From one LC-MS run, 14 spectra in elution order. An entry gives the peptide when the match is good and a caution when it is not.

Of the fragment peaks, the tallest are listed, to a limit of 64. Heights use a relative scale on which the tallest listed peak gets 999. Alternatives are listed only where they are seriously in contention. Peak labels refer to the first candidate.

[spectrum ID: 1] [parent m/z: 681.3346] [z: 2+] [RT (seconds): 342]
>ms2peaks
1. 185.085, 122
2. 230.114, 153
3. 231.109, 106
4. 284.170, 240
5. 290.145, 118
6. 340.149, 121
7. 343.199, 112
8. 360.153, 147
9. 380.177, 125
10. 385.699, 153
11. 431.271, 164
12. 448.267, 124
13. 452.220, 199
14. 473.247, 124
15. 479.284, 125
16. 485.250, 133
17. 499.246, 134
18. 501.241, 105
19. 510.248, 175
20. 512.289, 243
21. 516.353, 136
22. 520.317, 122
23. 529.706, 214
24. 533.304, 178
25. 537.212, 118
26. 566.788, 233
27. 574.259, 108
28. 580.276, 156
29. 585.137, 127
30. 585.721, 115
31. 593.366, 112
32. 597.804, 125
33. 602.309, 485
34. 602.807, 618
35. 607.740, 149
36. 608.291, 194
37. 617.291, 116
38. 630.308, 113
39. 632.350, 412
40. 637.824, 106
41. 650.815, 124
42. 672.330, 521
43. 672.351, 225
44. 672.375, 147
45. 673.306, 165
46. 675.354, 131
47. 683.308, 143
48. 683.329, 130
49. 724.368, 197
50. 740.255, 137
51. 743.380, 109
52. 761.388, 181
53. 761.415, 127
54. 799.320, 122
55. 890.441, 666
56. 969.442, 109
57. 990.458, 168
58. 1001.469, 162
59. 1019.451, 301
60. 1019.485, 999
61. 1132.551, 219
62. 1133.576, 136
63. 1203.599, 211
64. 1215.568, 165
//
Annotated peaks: {"b3": 230.114, "y2": 284.170, "b4": 343.199, "y7-H2O++": 501.241, "y7++": 510.248, "y8++": 566.788, "y9++": 602.309, "y9++ 13C": 602.807, "b10++": 608.291, "y4": 632.350, "y10++": 637.824, "prec-H2O++": 672.330, "y5-H2O": 743.380, "y5": 761.388, "y6": 890.441, "y7-H2O": 1001.469, "y7": 1019.485, "y8": 1132.551, "y9": 1203.599, "b10": 1215.568}
Peptide call: SAAIEEEYK[Carbamidomethyl]HK
Assignment confidence: 0.70
Lower-ranked matches: something else (0.30)

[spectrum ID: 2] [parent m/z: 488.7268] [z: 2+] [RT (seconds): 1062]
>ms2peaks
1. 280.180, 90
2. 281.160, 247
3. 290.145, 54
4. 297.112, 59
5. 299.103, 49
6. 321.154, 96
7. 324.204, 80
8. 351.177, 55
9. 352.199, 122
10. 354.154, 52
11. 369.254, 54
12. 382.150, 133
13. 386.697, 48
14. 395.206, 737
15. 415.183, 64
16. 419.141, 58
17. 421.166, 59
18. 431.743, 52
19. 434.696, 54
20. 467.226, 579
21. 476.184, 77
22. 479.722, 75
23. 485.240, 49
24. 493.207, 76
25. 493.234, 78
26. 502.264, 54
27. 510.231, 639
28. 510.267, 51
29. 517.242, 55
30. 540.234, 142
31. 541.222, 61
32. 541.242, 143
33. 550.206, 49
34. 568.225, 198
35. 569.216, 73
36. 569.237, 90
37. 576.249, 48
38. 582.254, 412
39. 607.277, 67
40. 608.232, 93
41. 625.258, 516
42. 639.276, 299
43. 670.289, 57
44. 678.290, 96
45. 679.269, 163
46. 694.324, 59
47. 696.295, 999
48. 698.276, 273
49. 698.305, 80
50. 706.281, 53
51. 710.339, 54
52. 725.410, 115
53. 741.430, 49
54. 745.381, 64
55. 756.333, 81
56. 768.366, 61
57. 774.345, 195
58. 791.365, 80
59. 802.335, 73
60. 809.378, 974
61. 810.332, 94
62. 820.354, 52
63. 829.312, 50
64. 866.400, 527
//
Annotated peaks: nothing assigned
Peptide call: unassigned

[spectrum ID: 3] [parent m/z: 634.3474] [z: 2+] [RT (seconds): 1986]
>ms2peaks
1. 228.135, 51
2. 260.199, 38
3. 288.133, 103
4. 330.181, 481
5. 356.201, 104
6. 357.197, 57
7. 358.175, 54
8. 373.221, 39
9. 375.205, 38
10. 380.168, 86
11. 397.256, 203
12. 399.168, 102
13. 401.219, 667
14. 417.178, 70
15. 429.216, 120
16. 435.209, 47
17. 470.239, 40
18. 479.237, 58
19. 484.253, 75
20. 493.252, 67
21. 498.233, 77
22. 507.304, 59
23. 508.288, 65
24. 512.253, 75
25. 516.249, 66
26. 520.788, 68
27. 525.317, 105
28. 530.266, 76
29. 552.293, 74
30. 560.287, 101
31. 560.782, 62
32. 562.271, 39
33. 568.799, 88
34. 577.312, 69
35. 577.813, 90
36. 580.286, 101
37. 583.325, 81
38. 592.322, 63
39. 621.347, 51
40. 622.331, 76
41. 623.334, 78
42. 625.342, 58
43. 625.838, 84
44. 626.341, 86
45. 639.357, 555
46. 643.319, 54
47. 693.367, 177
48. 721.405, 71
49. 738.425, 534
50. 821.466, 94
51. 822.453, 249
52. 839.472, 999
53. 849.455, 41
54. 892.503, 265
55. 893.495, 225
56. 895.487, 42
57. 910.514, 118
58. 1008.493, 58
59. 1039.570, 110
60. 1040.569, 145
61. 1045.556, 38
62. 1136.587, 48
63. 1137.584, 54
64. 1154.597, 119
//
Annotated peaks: nothing assigned
Peptide call: no confident match

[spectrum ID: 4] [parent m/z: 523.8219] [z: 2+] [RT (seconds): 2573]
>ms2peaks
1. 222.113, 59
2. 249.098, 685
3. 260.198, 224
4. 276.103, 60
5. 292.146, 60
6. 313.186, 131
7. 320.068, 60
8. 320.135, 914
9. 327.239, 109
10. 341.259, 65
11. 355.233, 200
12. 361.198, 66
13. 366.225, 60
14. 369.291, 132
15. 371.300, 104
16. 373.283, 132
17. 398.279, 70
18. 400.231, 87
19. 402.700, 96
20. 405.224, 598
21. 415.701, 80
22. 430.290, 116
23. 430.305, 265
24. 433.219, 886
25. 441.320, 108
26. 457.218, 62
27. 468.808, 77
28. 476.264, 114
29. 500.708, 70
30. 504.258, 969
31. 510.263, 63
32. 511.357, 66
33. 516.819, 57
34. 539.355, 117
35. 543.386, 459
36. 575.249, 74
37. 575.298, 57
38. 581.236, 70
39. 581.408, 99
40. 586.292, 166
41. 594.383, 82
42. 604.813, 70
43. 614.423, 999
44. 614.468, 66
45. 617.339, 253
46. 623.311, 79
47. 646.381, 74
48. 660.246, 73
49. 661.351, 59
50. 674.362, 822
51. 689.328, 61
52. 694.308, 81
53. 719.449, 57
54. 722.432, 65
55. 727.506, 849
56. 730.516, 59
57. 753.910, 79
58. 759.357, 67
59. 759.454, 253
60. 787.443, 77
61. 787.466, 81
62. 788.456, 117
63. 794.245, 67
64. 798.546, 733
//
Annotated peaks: {"b2": 249.098, "y2": 260.198, "b3": 320.135, "int LAIG": 355.233, "y3": 373.283, "a4": 405.224, "y4": 430.305, "b4": 433.219, "a5": 476.264, "b5": 504.258, "y5": 543.386, "y6": 614.423, "b6": 617.339, "b7": 674.362, "y7": 727.506, "a8": 759.454, "b8": 787.443, "y8": 798.546}
Peptide call: [Glu->pyro-Glu]-EHALAIGLLK
Assignment confidence: 0.75
Lower-ranked matches: something else (0.25)

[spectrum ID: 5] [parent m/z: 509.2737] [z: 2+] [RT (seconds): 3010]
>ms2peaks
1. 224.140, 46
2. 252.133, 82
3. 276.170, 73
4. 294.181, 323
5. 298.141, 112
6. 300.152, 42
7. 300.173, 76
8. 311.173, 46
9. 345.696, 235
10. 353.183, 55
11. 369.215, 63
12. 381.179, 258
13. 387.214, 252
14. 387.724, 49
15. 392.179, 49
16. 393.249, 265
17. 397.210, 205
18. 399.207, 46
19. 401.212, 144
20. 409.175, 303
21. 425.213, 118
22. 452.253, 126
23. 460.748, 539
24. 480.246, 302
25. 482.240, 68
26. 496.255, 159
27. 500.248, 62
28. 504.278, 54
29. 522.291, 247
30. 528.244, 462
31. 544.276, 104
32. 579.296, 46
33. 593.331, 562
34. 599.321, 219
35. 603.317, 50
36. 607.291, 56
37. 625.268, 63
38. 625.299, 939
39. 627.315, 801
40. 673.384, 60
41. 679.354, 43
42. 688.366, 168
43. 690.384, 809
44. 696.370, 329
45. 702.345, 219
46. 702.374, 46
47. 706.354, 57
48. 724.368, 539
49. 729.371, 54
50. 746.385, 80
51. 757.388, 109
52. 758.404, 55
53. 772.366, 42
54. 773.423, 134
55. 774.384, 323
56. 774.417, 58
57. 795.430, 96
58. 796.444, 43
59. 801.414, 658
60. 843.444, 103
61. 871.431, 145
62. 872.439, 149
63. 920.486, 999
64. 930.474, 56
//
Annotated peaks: {"int T[Dehydrated]PA": 252.133, "y2-H2O": 276.170, "y2": 294.181, "int PAE": 298.141, "a3": 300.173, "y6++": 345.696, "int T[Dehydrated]PAE": 381.179, "y7++": 387.214, "y3": 393.249, "int PAEV": 397.210, "b4": 425.213, "y8++": 460.748, "b5": 496.255, "y4-H2O": 504.278, "y4": 522.291, "int PAEVF": 544.276, "y5": 593.331, "b6-H2O": 607.291, "b6": 625.299, "y6": 690.384, "a7": 696.370, "b7-H2O": 706.354, "b7": 724.368, "y7": 773.423, "a8": 843.444, "b8": 871.431, "b8 13C": 872.439, "y8": 920.486}
Peptide call: PFT[Dehydrated]PAEVFK
Assignment confidence: 0.90
Lower-ranked matches: -
Precursor error: -0.3 ppm
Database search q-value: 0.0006
Order taken from the database: none

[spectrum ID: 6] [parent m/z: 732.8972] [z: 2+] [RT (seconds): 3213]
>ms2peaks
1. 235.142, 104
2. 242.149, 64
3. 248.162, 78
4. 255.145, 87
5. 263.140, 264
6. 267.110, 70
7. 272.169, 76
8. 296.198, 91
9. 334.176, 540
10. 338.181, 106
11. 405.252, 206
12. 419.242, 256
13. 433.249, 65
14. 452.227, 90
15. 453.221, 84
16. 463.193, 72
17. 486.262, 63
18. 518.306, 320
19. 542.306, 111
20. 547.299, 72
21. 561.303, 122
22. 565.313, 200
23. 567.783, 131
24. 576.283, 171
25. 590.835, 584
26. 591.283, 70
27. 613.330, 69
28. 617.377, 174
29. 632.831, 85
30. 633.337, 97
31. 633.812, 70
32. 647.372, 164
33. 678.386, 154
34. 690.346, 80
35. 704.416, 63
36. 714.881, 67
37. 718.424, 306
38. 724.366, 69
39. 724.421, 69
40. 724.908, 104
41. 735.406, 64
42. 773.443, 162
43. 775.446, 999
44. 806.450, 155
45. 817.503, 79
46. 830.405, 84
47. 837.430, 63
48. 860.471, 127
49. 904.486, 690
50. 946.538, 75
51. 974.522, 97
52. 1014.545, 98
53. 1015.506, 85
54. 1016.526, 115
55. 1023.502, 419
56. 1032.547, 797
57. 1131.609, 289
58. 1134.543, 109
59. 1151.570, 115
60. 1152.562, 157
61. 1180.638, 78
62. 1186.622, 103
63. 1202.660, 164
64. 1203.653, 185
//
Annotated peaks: {"a2": 235.142, "y2-NH3": 255.145, "b2": 263.140, "y2": 272.169, "b3": 334.176, "a4": 405.252, "y3": 419.242, "b4": 433.249, "y4": 518.306, "b5": 561.303, "y5": 617.377, "b6": 690.346, "y6": 718.424, "y7": 775.446, "b8-H2O": 830.405, "y8": 904.486, "y9-H2O": 1014.545, "y9-NH3": 1015.506, "y9": 1032.547, "y10": 1131.609, "y11": 1202.660, "y11 13C": 1203.653}
Peptide call: VYAVQEGTVVFPR
Assignment confidence: 0.75
Lower-ranked matches: something else (0.25)

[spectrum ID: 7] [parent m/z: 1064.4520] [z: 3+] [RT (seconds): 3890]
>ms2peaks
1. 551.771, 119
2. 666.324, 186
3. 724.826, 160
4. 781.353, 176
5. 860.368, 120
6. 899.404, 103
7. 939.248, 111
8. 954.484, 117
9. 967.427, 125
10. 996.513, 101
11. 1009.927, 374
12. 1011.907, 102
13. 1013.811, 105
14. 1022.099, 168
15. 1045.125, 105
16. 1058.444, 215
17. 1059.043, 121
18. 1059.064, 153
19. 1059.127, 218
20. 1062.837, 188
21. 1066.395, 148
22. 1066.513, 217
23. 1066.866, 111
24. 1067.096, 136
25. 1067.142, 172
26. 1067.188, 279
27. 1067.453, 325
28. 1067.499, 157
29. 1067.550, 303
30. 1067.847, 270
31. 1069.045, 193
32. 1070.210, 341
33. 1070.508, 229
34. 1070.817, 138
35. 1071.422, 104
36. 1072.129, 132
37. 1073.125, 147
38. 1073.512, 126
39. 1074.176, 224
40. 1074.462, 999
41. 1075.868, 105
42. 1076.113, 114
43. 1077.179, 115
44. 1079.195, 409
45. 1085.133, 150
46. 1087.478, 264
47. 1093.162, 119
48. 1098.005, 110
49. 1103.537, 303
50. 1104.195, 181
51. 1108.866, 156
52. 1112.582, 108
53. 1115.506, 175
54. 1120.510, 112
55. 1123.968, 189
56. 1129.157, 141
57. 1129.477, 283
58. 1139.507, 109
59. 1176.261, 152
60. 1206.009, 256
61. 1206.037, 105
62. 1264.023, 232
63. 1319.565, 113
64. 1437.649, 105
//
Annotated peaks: {"y9++": 551.771, "b6": 666.324, "y12++": 724.826, "b7": 781.353, "y17++": 1009.927, "b9": 1058.444, "y19++": 1123.968, "y22++": 1319.565}
Peptide call: AGFYNLDYNNPQGC[Carbamidomethyl]QAC[Carbamidomethyl]DC[Carbamidomethyl]HPYGIIDK with an M+1 precursor
Assignment confidence: 0.65
Lower-ranked matches: AGFYNLDYNN[Deamidated]PQGC[Carbamidomethyl]QAC[Carbamidomethyl]DC[Carbamidomethyl]HPYGIIDK (0.20); something else (0.15)
A deamidated peptide is hard to tell from a heavier isotope of the unmodified one.

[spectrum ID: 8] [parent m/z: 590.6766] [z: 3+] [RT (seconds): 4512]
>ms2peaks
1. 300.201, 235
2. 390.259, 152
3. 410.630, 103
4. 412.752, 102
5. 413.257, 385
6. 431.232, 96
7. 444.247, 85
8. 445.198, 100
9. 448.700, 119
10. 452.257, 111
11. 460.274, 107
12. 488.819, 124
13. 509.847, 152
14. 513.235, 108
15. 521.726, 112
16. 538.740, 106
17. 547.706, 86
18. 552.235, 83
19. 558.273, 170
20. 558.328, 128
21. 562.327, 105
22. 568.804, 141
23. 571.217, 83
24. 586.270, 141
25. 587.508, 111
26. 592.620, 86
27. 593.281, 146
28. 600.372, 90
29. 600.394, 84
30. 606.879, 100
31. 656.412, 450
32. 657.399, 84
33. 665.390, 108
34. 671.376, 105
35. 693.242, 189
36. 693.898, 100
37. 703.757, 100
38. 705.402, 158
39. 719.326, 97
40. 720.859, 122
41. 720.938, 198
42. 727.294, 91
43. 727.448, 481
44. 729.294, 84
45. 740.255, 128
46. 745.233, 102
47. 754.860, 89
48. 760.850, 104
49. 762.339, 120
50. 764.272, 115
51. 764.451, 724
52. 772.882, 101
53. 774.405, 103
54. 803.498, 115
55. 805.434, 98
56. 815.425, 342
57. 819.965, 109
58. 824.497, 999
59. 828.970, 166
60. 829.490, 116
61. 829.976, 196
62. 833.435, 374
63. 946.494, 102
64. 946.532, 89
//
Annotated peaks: nothing assigned
Peptide call: no reliable match

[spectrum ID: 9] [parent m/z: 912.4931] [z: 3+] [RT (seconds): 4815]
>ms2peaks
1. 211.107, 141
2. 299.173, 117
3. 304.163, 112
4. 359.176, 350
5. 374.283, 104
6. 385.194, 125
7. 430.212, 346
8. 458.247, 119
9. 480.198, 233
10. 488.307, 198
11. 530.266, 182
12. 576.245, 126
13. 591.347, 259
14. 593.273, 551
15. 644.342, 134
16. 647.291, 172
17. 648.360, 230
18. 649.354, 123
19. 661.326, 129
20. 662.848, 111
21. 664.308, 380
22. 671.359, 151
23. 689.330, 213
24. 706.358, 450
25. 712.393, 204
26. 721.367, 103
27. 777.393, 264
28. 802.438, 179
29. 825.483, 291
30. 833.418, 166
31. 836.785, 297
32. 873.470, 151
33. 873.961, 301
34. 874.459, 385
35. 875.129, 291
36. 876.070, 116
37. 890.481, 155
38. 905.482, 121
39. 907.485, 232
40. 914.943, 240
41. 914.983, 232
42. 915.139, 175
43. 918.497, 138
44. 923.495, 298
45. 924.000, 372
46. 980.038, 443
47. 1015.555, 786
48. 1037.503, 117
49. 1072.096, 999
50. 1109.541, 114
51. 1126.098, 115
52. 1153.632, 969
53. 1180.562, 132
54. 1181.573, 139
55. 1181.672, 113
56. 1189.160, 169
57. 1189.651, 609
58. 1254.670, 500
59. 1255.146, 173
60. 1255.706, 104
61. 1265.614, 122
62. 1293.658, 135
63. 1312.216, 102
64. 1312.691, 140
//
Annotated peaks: {"b2-NH3": 211.107, "int VAQ": 299.173, "b3": 359.176, "b4": 430.212, "y4": 488.307, "b5-NH3": 576.245, "b5": 593.273, "b13++": 671.359, "b6-NH3": 689.330, "b6": 706.358, "y6": 712.393, "b7": 777.393, "y7": 825.483, "y24+++": 836.785, "y17++": 873.961, "y17++ 13C": 874.459, "b8": 890.481, "y18-NH3++": 914.983, "y18++": 923.495, "y18++ 13C": 924.000, "y19++": 980.038, "y20++": 1015.555, "y21++": 1072.096, "y22++": 1153.632, "y23++": 1189.160, "y24++": 1254.670}
Peptide call: INMAYLAIVGSHAVN[Deamidated]GVAQIHSDLLK
Assignment confidence: 0.45
Lower-ranked matches: INMAYLAIVGSHAVNGVAQ[Deamidated]IHSDLLK (0.30); something else (0.25)
Positional isomers that this scan does not fully resolve.

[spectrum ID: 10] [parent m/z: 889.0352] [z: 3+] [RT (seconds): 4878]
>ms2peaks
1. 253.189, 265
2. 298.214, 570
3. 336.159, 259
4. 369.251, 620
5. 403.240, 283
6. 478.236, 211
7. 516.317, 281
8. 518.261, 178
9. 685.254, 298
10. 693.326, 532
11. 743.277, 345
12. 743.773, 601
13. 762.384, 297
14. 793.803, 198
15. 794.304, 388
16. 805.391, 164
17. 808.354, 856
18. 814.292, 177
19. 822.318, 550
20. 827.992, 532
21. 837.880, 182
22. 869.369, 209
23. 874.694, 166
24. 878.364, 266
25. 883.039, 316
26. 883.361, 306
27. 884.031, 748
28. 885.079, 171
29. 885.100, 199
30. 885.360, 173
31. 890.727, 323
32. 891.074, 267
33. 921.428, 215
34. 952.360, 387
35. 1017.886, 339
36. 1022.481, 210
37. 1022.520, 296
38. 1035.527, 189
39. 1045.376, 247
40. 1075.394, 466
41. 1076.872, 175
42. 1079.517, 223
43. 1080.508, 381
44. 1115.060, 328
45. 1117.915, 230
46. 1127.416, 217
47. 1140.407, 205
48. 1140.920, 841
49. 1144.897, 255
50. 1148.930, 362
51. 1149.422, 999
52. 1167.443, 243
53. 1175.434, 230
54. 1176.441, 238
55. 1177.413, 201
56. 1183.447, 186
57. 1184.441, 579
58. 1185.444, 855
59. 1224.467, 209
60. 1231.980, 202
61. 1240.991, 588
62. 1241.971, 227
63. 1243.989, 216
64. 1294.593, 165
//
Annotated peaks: {"b3": 298.214, "b4": 369.251, "y4": 478.236, "b5": 516.317, "y6": 693.326, "y7": 808.354, "prec-H2O+++": 883.039, "prec-NH3+++": 883.361, "y8": 921.428, "y17++": 1017.886, "y9": 1022.481, "y18++": 1075.394, "y10": 1079.517, "y19-NH3++": 1140.407, "y19++": 1148.930, "y20-H2O++": 1175.434, "y20++": 1184.441, "y21-H2O++": 1231.980, "y21++": 1240.991, "y12": 1294.593}
Peptide call: LALAFDM[Oxidation]YDYNNTGTIDTNEMAK and a calcium ion in place of two protons (+37.947 Da), position not fixed by the fragments
Assignment confidence: 0.90
Lower-ranked matches: -

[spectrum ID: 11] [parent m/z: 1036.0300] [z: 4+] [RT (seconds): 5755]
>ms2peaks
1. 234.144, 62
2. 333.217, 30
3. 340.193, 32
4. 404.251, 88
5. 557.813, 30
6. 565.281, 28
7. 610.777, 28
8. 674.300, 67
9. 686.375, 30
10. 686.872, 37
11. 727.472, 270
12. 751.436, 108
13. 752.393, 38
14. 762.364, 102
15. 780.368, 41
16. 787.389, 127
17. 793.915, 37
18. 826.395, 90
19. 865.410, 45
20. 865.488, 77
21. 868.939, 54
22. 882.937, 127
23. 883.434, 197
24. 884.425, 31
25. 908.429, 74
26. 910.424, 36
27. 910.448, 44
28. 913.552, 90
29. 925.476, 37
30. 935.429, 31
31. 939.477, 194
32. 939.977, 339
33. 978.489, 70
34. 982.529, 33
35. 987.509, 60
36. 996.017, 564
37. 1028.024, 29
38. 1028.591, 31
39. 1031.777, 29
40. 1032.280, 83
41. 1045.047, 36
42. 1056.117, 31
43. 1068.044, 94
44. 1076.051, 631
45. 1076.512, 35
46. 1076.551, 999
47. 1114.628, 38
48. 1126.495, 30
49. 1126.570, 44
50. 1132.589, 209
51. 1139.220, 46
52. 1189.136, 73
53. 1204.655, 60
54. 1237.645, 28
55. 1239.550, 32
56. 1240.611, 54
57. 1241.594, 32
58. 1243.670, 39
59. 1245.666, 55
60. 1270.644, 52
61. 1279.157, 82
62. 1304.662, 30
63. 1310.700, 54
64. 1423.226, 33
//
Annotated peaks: {"y2": 234.144, "y3": 333.217, "y4": 404.251, "y10++": 557.813, "int PPC[Carbamidomethyl]PI": 565.281, "y12++": 686.375, "y12++ 13C": 686.872, "y7": 727.472, "b7": 787.389, "y14++": 793.915, "b15++": 826.395, "b16++": 882.937, "b16++ 13C": 883.434, "b8": 884.425, "y8": 913.552, "b17++": 939.477, "b17++ 13C": 939.977, "b18-NH3++": 987.509, "b18++": 996.017, "prec-NH3++++": 1031.777, "y19++": 1076.051, "y19++ 13C": 1076.551, "y10": 1114.628, "b10": 1126.570, "y20++": 1132.589, "y21++": 1189.136, "b11": 1240.611, "y11": 1243.670, "y22++": 1245.666}
Peptide call: ESLDDKVPE[Methyl]VNPNAELILPPC[Carbamidomethyl]PISQQESNWPLLAVSK
Assignment confidence: 0.35
Lower-ranked matches: something else (0.65)

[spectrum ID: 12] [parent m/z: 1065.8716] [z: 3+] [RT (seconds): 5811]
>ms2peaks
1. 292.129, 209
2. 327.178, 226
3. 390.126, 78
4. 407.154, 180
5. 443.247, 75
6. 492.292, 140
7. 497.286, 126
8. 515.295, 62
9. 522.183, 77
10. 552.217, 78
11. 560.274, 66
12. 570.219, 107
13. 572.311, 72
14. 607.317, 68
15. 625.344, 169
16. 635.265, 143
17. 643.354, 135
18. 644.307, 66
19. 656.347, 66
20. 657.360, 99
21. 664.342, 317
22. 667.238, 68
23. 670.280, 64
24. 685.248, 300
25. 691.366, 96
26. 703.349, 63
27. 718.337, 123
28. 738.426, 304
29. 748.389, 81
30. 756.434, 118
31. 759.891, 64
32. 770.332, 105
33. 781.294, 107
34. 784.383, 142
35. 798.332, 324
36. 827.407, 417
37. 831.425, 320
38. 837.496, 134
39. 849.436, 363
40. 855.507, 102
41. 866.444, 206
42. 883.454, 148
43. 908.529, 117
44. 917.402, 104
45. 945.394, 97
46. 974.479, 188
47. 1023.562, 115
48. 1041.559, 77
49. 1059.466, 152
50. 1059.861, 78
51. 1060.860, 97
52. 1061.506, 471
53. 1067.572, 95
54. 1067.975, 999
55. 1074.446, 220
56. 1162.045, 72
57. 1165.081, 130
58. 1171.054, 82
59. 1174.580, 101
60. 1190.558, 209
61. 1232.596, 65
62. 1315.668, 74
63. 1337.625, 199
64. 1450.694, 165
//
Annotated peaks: {"y3-H2O": 327.178, "b4": 443.247, "y5-H2O": 497.286, "y5": 515.295, "b5-H2O": 572.311, "y6-H2O": 625.344, "y6": 643.354, "b6": 691.366, "y7-H2O": 738.426, "b7": 748.389, "y7": 756.434, "b8-H2O": 831.425, "y8-H2O": 837.496, "b8": 849.436, "y8": 855.507, "y9-H2O": 908.529, "y10-H2O": 1023.562, "y10": 1041.559, "prec-H2O+++": 1059.861, "b10": 1061.506, "y22-H2O++": 1165.081, "y12-H2O": 1315.668}
Peptide call: IELSFTGTPDSTVGLNVMEYDAVIQGLST[Dehydrated]R
Assignment confidence: 0.20
Lower-ranked matches: IELSFTGTPDSTVGLNVMEYDAVIQGLS[Dehydrated]TR (0.15); something else (0.65)
Positional isomers that this scan does not fully resolve.

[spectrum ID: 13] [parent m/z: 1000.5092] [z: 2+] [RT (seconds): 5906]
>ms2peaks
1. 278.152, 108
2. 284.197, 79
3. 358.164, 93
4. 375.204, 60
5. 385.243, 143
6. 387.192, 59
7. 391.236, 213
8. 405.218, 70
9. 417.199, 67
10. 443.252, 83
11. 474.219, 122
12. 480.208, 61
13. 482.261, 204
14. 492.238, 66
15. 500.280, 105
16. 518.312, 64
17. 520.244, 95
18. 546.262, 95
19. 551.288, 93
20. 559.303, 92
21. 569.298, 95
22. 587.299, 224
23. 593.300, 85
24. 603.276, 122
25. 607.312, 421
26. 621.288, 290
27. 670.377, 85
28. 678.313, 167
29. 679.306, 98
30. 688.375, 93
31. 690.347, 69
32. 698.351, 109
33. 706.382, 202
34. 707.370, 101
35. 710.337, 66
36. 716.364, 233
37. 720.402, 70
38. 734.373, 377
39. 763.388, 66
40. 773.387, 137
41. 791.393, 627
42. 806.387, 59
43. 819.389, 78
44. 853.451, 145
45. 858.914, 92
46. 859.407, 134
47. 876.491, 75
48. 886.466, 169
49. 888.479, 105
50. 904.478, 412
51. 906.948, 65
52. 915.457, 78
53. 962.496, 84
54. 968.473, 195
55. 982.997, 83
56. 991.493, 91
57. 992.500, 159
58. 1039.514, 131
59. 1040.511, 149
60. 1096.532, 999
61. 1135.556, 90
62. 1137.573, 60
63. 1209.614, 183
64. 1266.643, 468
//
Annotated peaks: {"y2": 278.152, "b3": 284.197, "int FGIG": 375.204, "b4": 385.243, "y3": 391.236, "int ITDS": 417.199, "int IITD": 443.252, "b5-H2O": 482.261, "b5": 500.280, "b6-H2O": 569.298, "b6": 587.299, "y5": 607.312, "y6-H2O": 688.375, "y13-H2O++": 698.351, "y6": 706.382, "y13++": 707.370, "b7-H2O": 716.364, "b7": 734.373, "b8-H2O": 773.387, "b8": 791.393, "y7": 853.451, "y16++": 858.914, "b9-H2O": 886.466, "b9": 904.478, "y17-NH3++": 906.948, "y17++": 915.457, "y8": 968.473, "prec-H2O++": 991.493, "y9": 1039.514, "y9 13C": 1040.511, "y10": 1096.532, "y11": 1209.614, "y12": 1266.643}
Peptide call: GIITDSFGIGADFVSEIMK
Assignment confidence: 0.75
Lower-ranked matches: something else (0.25)

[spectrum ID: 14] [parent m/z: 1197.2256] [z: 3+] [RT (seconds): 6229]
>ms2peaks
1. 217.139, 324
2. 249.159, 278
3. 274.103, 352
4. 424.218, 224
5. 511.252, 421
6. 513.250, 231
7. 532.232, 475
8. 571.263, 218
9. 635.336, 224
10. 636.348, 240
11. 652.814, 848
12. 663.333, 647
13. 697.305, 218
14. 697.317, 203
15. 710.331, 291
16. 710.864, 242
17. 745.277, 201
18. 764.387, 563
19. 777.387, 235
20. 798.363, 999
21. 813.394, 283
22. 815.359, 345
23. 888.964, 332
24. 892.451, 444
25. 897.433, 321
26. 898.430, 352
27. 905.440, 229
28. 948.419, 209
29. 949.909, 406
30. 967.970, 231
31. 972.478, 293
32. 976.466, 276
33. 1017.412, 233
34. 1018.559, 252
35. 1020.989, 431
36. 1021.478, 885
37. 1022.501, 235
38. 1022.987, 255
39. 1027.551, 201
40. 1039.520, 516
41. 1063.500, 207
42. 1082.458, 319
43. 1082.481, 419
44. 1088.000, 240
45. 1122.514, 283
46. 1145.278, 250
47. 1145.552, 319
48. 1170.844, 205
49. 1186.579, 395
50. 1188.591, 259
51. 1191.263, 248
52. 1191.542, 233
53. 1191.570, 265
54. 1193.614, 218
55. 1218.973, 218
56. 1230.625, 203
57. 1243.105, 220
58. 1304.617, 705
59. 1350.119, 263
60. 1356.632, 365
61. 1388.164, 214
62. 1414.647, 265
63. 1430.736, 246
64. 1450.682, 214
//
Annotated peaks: {"b5-H2O": 532.232, "b6": 663.333, "b7": 764.387, "b8": 892.451, "b9-NH3": 1022.501, "b9": 1039.520, "b10": 1186.579, "y13-H2O": 1414.647}
Peptide call: DLYSALTQFFQIYTDYAN[Deamidated]NPFYVTGESYAGK with an M+2 precursor
Assignment confidence: 0.25
Lower-ranked matches: DLYSALTQFFQIYTDYANN[Deamidated]PFYVTGESYAGK with an M+2 precursor (0.15); DLYSALTQFFQIYTDYANNPFYVTGESYAGK with an M+3 precursor (0.10); DLYSALTQFFQ[Deamidated]IYTDYANNPFYVTGESYAGK with an M+2 precursor (0.05); something else (0.45)
A deamidated peptide is hard to tell from a heavier isotope of the unmodified one.

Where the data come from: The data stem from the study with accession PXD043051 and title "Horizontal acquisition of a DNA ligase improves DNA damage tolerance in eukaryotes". The sample derives from Adineta vaga. Sample details: material: whole animal soluble protein extract. Protease for the digest: trypsin. Acquired on timsTOF Pro.